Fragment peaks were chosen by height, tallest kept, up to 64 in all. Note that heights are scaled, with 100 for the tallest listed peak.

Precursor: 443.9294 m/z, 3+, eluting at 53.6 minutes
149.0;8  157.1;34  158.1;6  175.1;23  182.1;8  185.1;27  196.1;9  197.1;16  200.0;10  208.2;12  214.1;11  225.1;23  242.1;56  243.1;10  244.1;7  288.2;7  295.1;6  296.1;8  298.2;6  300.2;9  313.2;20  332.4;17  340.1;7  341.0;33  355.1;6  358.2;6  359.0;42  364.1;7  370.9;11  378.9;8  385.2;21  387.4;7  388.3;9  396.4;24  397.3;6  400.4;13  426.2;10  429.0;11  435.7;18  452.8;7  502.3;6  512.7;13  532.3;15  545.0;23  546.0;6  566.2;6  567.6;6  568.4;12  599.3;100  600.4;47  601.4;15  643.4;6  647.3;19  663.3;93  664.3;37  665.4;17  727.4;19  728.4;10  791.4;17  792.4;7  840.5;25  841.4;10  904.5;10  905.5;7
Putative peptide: LQAILKPMM[+15.9949]LR
Est. probability: 0.60
Alternatives: LQAILKPM[+15.9949]MLR (prob. 0.40)
The site of the modification is ambiguous.
Matched peaks (top candidate): 157.1 (y1-H2O), 175.1 (y1), 214.1 (a2), 225.1 (b2-NH3), 242.1 (b2), 288.2 (y2), 295.1 (b3-H2O), 296.1 (b3-NH3), 313.2 (b3), 332.4 (y5²⁺), 396.4 (y6²⁺), 426.2 (b4), 452.8 (y7²⁺), 545.0 (y9²⁺), 566.2 (y4), 663.3 (y5), 664.3 (y5+i), 791.4 (y6), 792.4 (y6+i), 904.5 (y7), 905.5 (y7+i)

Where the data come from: Taxonomy: Homo sapiens. Sample details: strain: iPSC-derived neural progenitor line GM8330-8; material: nuclear fraction; treatment: CHD8 immunoprecipitation (antibody NB100-60417, N-terminal); extract: co-immunoprecipitate, in-gel trypsin digest. Enzyme: trypsin. The peptide ions were fragmented by HCD; the mass spectrometer was Orbitrap Fusion. The fragment scans are low resolution (about ±0.5 m/z).